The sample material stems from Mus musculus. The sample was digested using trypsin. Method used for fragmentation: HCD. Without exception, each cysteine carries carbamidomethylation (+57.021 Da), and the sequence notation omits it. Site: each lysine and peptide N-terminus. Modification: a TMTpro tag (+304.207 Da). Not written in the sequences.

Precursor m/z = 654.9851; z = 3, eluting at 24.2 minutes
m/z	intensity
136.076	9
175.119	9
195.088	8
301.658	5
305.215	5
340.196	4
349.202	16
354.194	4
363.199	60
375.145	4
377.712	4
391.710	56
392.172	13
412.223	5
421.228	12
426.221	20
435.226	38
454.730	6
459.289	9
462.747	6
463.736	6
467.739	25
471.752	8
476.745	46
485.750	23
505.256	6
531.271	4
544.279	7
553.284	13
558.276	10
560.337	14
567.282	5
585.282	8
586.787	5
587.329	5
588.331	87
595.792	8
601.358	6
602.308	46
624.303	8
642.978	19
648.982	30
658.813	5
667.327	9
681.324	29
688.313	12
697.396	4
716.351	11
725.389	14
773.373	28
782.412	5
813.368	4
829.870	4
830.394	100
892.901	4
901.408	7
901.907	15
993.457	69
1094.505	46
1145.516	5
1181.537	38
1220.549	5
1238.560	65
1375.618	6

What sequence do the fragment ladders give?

Precursor neutral mass is 1961.933 Da (m/z 654.9851, charge state 3+).

Reading from the C-terminal end, the y series starts at water plus a proton (19.018):
y1 175.119: +156.101 = R
y3 392.172: +217.053 = a gap that fits C(+57.02) + G (order open)
y4 505.256: +113.084 = L/I
y5 602.308: +97.052 = P
y6 716.351: +114.043 = N
y7 773.373: +57.022 = G
y8 830.394: +57.021 = G
y9 993.457: +163.063 = Y
y10 1094.505: +101.048 = T
y11 1181.537: +87.032 = S
y12 1238.560: +57.023 = G
y13 1375.618: +137.058 = H
Remainder from the last y ion to MH+: 587.32 = a gap that fits P + W, after taking off the terminal +304.21 (order open)

The b ladder begins at 1.007 (a proton) and is read from the N-terminus:
b2 459.289: +458.282 = a gap that fits G + P, after taking off the terminal +304.21 (order open)
b3 588.331: +129.042 = E
b4 725.389: +137.058 = H
b5 782.412: +57.023 = G

Combined: (458.282 Da)EHGSTYGGNPL(217.053 Da)R. These steps give only the mass of each gap. Each L may be isoleucine.

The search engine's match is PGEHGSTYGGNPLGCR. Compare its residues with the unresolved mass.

[+304.2071]-PG weighs 458.281, for the gap of 458.282.
GC[+57.0215] weighs 217.052, for the gap of 217.053.
The peptide's calculated mass is 1961.934 Da.

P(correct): 99%
Fragment assignments: 175.119 = y1, 392.172 = y3, 505.256 = y4, 602.308 = y5, 301.658 = y5^2+, 716.351 = y6, 773.373 = y7, 830.394 = y8, 993.457 = y9, 1094.505 = y10, 1181.537 = y11, 1238.560 = y12, 1375.618 = y13, 688.313 = y13^2+, 459.289 = b2, 588.331 = b3, 725.389 = b4, 363.199 = b4^2+, 782.412 = b5, 391.710 = b5^2+, 435.226 = b6^2+, 485.750 = b7^2+, 567.282 = b8^2+, 595.792 = b9^2+, 624.303 = b10^2+, 681.324 = b11^2+, 375.145 = y3-NH3, 585.282 = y5-NH3, 813.368 = y8-NH3, 1220.549 = y12-H2O, 354.194 = b4-H2O^2+, 426.221 = b6-H2O^2+, 476.745 = b7-H2O^2+, 558.276 = b8-H2O^2+, 586.787 = b9-H2O^2+, 560.337 = a3, 697.396 = a4, 648.982 = p-H2O^3+, 195.088 = int. HG, 136.076 = imm Y, 305.215 = cleaved tag